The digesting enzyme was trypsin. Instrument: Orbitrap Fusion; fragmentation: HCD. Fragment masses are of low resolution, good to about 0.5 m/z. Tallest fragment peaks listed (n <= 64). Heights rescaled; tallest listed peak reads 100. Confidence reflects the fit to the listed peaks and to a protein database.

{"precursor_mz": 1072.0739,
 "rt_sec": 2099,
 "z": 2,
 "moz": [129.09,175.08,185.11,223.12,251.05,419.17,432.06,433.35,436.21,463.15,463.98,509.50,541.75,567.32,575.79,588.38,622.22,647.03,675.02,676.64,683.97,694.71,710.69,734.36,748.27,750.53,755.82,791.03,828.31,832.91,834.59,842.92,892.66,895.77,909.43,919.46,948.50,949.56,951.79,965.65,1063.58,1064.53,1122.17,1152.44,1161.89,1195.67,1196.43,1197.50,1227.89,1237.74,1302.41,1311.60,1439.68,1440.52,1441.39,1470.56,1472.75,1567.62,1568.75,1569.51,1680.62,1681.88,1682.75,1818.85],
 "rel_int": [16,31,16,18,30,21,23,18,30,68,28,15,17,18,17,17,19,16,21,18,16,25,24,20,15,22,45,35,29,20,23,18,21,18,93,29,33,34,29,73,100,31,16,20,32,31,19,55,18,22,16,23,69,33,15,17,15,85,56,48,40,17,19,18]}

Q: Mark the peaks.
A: 175.08 is y1 +R; 432.06 is y3 +EK; 1195.67 is y9; 1439.68 is y11 +ED; 1567.62 is y12 +K; 1680.62 is y13 +L; 909.43 is y14^2 +H; 463.15 is b4; 948.50 is b8; 185.11 is a2; 676.64 is a6; 463.98 is b4 M+1; 1440.52 is y11 M+1; 1568.75 is y12 M+1

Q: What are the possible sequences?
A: VILHLKEDQTEYLEEKR (confidence 99%)

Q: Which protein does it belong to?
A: Heat shock cognate protein HSP 90-beta (hsp90ab1, Q6AZV1), residues 181 to 197 (not unique: other genes encoding it, 3).